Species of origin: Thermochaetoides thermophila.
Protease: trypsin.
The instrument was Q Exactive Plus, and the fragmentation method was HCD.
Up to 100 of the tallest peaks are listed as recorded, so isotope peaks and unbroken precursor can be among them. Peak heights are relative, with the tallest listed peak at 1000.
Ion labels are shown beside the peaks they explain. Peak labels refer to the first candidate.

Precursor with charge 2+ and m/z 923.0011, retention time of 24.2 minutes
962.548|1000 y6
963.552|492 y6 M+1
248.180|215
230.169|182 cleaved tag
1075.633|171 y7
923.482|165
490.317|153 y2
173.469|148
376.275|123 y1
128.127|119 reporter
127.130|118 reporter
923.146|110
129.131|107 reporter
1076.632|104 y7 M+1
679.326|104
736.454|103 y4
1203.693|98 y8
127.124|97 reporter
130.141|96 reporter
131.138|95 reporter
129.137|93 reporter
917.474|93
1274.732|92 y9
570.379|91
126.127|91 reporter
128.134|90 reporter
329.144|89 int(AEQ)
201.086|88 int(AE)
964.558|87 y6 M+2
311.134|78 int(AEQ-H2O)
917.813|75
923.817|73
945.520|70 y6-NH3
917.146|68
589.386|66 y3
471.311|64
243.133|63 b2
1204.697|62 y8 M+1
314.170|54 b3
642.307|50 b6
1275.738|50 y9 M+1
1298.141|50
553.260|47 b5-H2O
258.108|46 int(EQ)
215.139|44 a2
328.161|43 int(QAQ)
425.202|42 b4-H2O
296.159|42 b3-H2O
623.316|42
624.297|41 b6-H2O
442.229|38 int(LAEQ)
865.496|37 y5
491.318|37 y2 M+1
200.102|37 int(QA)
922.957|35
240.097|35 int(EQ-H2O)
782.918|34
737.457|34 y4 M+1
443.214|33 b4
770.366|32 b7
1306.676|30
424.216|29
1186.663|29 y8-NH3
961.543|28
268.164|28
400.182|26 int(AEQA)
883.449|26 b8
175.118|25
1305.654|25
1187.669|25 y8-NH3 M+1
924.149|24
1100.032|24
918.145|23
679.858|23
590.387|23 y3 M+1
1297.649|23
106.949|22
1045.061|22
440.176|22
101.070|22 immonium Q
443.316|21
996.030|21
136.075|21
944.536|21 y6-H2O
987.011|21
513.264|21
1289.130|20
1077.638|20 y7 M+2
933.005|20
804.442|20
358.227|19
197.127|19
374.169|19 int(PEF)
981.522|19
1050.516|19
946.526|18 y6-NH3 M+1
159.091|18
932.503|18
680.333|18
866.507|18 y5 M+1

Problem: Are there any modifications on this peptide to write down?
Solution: Yes. The peptide carries the following: a TMT 6/10/11-plex tag on K14.

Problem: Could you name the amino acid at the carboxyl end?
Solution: K, lysine.

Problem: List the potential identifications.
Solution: ELAEQAQLPEFVNK[+229.1629] (99%)

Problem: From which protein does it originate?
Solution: Citrate synthase (CTHT_0010810, G0S0Q0, Chaetomium thermophilum), residues 143 to 156.

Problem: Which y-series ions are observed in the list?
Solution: y1, y2, y3, y4, y5, y6, y7, y8 and y9.

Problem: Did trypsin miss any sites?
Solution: No missed sites.